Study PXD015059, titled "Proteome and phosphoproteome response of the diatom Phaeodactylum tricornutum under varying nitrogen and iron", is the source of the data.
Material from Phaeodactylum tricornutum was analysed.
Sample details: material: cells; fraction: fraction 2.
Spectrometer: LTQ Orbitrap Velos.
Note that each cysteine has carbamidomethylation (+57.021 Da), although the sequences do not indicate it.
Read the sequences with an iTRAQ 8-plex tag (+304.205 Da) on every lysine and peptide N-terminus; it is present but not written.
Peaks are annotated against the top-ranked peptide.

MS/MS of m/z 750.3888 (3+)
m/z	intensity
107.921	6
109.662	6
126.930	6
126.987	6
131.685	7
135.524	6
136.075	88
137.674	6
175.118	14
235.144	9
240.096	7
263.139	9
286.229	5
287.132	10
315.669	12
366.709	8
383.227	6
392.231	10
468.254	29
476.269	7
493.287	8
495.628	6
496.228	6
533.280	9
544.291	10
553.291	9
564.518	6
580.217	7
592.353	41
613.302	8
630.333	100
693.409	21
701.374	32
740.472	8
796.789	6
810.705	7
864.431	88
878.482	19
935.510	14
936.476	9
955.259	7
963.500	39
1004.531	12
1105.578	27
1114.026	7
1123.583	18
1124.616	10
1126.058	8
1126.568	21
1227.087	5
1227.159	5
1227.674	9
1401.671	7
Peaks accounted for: [(175.118, "y1"), (476.269, "y4"), (533.280, "y5"), (630.333, "y6"), (315.669, "y6^2+"), (701.374, "y7"), (864.431, "y8"), (963.500, "y9"), (1126.568, "y10"), (392.231, "b1"), (493.287, "b2"), (592.353, "b3"), (693.409, "b4"), (878.482, "b6"), (935.510, "b7"), (1123.583, "b9"), (613.302, "y6-NH3"), (1004.531, "b8-H2O"), (1105.578, "b9-H2O"), (235.144, "int. YV-CO"), (263.139, "int. YV"), (287.132, "int. TGQ"), (136.075, "imm Y")]
Suggested sequence: STVTGQGSTYVYAPGPGFR (confidence 99%)
Precursor error: +0.7 ppm; Backbone bonds with an ion: 14 of 18